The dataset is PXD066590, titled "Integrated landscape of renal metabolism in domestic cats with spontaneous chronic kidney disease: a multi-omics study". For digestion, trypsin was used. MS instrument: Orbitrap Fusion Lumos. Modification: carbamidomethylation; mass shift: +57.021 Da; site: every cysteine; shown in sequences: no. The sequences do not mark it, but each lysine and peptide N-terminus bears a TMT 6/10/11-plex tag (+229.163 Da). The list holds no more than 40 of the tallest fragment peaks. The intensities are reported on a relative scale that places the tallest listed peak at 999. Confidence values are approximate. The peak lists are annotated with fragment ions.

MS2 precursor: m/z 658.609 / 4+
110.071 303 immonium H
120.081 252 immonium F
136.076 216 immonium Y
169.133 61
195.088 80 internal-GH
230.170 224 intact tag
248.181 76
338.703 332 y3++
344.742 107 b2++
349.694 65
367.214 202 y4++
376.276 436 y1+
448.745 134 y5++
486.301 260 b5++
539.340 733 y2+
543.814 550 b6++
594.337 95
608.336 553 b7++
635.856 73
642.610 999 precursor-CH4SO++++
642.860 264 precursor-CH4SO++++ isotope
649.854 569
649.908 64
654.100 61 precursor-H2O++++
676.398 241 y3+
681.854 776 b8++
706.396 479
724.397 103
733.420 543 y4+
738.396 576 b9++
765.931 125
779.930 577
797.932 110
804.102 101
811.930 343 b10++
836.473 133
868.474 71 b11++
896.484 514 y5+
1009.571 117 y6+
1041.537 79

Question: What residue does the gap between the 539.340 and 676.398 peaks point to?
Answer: For a gap of 137.058, the match is histidine (H), with residue mass 137.059.

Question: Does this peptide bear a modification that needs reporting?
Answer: Yes, the peptide is modified: oxidation on M8.

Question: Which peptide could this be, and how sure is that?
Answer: TKPADDEM[Oxidation]LFIYGHYK, probability 99%

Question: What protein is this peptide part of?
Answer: Acyl-CoA-binding protein (REEP5, A0ABI7WN12), residues 108 to 123.

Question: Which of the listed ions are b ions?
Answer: b2, b5, b6, b7, b8, b9, b10 and b11.

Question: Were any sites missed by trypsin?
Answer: No missed cleavages.